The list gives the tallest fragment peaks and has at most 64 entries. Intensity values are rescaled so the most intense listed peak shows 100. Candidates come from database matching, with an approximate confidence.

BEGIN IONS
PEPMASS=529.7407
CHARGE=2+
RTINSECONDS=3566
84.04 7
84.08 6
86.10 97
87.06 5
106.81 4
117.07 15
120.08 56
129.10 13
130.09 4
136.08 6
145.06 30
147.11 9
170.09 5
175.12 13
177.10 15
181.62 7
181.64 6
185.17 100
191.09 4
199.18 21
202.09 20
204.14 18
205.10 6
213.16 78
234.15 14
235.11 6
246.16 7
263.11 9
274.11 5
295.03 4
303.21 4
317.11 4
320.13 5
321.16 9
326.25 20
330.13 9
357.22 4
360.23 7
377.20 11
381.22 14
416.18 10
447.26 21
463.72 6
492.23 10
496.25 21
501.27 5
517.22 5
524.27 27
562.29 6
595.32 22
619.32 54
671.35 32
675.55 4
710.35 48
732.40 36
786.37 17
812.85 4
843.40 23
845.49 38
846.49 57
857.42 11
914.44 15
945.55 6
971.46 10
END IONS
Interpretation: SGGFDVDFSK
ID confidence: almost certain, 99%
Modified residues: none | Chemical formula: C47H67N11O17 | Bonds covered: 9 of 9 | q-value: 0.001
Identified fragments: Imm-K-NH3 84.08 | a2 117.07 | Imm-F 120.08 | y1-H2O 129.10 | y1-NH3 130.09 | b2 145.06 | y1 147.11 | b3 202.09 | y2 234.15 | int. DVD 330.13 | y3 381.22 | y4 496.25 | y5 595.32 | y6 710.35 | y7 857.42 | y8 914.44 | y9 971.46

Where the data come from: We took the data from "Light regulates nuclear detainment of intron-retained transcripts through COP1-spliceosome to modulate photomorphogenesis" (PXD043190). The sample was prepared from Arabidopsis thaliana. Conditions of this sample: genotype: DCS2 overexpression (YFP tag); treatment: immunoprecipitation bait DCS2 (YFP tag). Digest: trypsin. MS instrument: Orbitrap Fusion | fragmentation: HCD.